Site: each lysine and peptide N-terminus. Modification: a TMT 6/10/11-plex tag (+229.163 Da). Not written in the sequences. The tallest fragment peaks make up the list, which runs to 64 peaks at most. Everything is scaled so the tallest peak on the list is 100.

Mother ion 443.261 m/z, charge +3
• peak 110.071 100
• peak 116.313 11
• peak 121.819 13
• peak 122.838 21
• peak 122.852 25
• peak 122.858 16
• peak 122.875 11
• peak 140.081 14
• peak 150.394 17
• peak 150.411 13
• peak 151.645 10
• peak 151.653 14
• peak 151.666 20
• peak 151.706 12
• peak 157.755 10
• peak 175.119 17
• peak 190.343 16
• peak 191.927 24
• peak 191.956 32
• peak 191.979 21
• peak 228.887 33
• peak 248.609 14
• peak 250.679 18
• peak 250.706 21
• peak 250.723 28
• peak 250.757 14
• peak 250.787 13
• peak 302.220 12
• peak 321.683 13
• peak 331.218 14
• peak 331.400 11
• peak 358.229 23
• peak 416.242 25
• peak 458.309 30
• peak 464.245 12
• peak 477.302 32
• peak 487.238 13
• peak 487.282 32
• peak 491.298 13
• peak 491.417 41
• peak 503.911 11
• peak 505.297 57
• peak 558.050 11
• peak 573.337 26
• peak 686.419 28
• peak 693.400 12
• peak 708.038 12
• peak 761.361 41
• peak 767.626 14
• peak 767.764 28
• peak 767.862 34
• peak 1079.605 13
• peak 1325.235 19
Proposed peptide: AGFHLDGILR
Confidence: 99%
Mods: only the fixed ones | Matched intensity: 33% | Bonds covered: 7 of 9 | Observed mass: 1326.761 Da
Ions assigned:
110.071 → H immonium
175.119 → y1
321.683 → b4(2+)
358.229 → b2
458.309 → y4
464.245 → b7(2+)
477.302 → a3
487.282 → b3-H2O
505.297 → b3
573.337 → y5
686.419 → y6

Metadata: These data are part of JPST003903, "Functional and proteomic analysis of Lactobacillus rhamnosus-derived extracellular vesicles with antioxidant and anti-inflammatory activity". Derived from Lacticaseibacillus rhamnosus. Sample conditions: strain: BS-Pro-8 (KCTC 15876BP); material: bacterial vesicles (extracellular vesicles and cell-derived vesicles, pooled); method: TMT 6-plex, nano-LC C18, Orbitrap Exploris 480; tmt channels: extracellular vesicles and cell-derived vesicles. For digestion, trypsin was used. Fragmented using HCD.